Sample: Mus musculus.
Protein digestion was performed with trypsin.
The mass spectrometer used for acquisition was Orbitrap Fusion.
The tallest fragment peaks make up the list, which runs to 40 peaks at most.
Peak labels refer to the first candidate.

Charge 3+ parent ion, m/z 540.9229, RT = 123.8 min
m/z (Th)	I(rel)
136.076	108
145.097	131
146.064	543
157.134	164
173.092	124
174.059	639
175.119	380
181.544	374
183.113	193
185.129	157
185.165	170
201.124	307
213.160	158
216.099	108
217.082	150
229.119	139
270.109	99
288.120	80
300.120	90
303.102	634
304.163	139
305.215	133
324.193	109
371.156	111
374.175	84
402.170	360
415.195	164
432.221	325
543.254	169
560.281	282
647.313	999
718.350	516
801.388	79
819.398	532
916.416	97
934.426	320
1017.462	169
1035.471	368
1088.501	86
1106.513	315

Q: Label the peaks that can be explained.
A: 175.119 y1, 304.163 y2, 432.221 y3, 560.281 y4, 647.313 y5, 718.350 y6, 819.398 y7, 934.426 y8, 1035.471 y9, 1106.513 y10, 174.059 b1, 303.102 b2, 402.170 b3, 415.195 y3-NH3, 543.254 y4-NH3, 801.388 y7-H2O, 916.416 y8-H2O, 1017.462 y9-H2O, 1088.501 y10-H2O, 146.064 a1, 374.175 a3, 145.097 int AT-CO, 157.134 int LA-CO, 173.092 int AT, 185.129 int LA, 185.165 int VL-CO, 201.124 int EV-CO, 213.160 int VL, 216.099 int SQ, 217.082 int TD, 229.119 int EV, 270.109 int ATD-H2O, 288.120 int ATD

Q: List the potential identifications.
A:
1. [Acetyl]-MEVLATDTASQQER (prob. 99%)

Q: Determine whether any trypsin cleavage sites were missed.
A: None.

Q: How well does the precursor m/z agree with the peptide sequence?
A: Using the theoretical m/z of 540.9226, one obtains an error of +0.5 ppm.

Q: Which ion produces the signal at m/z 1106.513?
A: m/z 1106.513, ion y10, the last 10 residues (ATDTASQQER), charge 1+.

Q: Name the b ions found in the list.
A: b1, b2 and b3.